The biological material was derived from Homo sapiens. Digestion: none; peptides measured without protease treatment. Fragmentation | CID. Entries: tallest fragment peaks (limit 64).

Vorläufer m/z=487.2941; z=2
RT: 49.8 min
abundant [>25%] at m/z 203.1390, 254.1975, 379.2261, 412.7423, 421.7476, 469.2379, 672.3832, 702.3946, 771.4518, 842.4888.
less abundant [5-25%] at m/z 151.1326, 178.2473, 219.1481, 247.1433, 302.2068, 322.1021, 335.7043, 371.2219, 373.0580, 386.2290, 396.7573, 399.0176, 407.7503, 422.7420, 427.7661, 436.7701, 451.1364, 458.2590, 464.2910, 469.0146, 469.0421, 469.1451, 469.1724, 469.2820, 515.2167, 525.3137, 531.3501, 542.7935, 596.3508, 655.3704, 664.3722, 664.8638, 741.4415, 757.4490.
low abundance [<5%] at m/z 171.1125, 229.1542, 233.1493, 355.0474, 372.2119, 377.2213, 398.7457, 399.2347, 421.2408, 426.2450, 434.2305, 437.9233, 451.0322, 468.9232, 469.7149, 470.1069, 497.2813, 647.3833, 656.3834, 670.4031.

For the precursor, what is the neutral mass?
A neutral mass of 972.574 Da follows from (m/z − 1.00728) × 2.

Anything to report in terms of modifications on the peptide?
No, nothing to report.

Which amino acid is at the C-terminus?
L/I, leucine or isoleucine.

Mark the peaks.
y(2) +AL 203.1390; y(3) +V 302.2068; y(8)^2 436.7701; b(4) 426.2450; b(5) +V 525.3137; b(6) +F 672.3832; b(7) +V 771.4518; b(7)^2 386.2290; b(8) +A 842.4888; b(8)^2 421.7476; b(7)-H2O^2 377.2213; b(8)-H2O^2 412.7423; a(2) 171.1125; internal-VF-CO 219.1481; internal-VF 247.1433; internal-PARVFV 670.4031

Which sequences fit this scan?
TPARVFVAL (high)

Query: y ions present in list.
y2, y3 and y8.

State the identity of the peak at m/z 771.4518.
The peak at m/z 771.4518 belongs to b(7), i.e. the first 7 residues (TPARVFV), charge 1+.

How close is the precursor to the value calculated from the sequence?
From the calculated m/z, 487.2951, an error of -2.1 ppm follows.